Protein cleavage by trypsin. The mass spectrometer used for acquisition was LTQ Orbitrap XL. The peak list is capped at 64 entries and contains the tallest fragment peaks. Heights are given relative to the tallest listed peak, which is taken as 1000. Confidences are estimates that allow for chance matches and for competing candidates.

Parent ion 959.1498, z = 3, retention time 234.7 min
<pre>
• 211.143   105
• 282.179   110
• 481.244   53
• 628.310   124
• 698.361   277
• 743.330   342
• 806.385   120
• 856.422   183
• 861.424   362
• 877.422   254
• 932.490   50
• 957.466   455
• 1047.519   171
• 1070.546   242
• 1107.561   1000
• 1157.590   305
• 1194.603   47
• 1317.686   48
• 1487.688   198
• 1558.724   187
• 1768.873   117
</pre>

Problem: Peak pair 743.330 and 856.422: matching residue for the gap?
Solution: For a gap of 113.092, the match is leucine or isoleucine (L/I), with residue mass 113.084.

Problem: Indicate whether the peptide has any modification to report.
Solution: No, nothing to report.

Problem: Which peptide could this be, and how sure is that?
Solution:
  HYLGLNYVFPIASDQSLTLDFNGYK (99%)

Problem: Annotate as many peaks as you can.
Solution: 211.143 -> internal PI; 282.179 -> internal PIA; 481.244 -> y4; 628.310 -> y5; 698.361 -> b6; 743.330 -> y6; 856.422 -> y7; 861.424 -> b7; 957.466 -> y8; 1070.546 -> y9; 1107.561 -> b9; 1157.590 -> y10; 1194.603 -> y21-NH3++; 1317.686 -> b11; 1487.688 -> y13; 1558.724 -> y14; 1768.873 -> y16

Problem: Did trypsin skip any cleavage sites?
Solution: The peptide contains none.

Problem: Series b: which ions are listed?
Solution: b6, b7, b9 and b11.

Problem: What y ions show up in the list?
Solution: y4, y5, y6, y7, y8, y9, y10, y13, y14 and y16.